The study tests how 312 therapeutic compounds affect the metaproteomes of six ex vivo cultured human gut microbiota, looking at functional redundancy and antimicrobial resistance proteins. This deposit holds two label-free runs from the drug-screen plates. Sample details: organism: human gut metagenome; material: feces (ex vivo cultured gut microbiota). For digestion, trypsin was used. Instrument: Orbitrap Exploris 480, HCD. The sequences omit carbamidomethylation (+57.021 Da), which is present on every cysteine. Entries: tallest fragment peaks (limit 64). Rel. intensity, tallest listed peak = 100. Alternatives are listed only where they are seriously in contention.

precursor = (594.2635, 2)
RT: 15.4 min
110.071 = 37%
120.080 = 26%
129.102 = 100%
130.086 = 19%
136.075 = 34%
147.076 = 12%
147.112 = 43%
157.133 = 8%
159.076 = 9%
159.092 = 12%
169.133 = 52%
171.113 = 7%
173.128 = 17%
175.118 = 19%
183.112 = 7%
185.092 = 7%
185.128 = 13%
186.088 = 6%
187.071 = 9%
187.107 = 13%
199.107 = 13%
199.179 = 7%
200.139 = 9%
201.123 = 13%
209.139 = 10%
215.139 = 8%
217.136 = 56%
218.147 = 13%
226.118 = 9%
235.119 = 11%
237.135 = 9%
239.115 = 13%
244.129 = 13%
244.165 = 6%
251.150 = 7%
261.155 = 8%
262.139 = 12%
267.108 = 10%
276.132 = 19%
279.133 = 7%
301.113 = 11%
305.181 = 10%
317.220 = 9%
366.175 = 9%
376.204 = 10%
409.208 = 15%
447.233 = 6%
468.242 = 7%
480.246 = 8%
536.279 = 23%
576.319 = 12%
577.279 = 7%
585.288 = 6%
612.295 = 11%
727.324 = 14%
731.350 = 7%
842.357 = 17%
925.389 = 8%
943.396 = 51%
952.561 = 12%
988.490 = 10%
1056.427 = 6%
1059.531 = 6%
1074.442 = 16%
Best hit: IMTDDGSYGTK, 0.99
Modified residues: none
Error: -4.3 ppm
Cleavages seen: 8 of 10
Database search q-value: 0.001
Order not fixed by the main ion series: G6-S7, G9-T10
Peak labels:
- 129.102: y1-18
- 130.086: y1-17
- 136.075: imm Y
- 147.112: y1
- 217.136: a2
- 305.181: y3
- 468.242: y4
- 612.295: y6
- 727.324: y7
- 842.357: y8
- 925.389: y9-18
- 943.396: y9
- 1056.427: y10-18
- 1074.442: y10